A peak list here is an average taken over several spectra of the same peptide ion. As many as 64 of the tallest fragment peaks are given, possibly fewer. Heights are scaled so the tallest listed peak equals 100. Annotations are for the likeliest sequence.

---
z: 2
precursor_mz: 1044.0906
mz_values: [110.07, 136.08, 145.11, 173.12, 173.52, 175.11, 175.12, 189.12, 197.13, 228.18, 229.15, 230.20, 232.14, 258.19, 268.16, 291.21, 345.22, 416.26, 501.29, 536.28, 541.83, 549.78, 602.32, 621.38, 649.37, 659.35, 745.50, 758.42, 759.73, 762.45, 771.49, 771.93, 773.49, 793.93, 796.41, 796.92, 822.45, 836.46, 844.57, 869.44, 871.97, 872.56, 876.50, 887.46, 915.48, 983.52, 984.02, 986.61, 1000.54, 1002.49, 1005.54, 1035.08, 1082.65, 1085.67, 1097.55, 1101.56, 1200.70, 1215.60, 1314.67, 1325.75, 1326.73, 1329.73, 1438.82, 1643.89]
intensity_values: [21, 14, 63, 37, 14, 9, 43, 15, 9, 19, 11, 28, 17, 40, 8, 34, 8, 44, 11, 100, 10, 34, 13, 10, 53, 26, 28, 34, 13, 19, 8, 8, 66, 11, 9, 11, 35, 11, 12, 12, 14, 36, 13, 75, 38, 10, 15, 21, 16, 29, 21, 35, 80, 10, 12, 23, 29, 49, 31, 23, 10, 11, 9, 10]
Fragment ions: immonium Y at 136.08, cleaved tag at 145.11, y1 at 175.12, a1 at 230.20, b1 at 258.19, b3 at 536.28, y8++ at 541.83, a4 at 621.38, b4 at 649.37, b5 at 762.45, b6 at 876.50, b7 at 1005.54, prec-H2O++ at 1035.08, y8 at 1082.65, y11 at 1438.82
Peptide call: (itraq4)-LYDLLNEPPNVVK(itraq4)ER
Confidence in the match: very strong, 99%
Intensity explained: 34%

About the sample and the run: The origin of the sample is Plasmodium falciparum. Fragmentation type: HCD.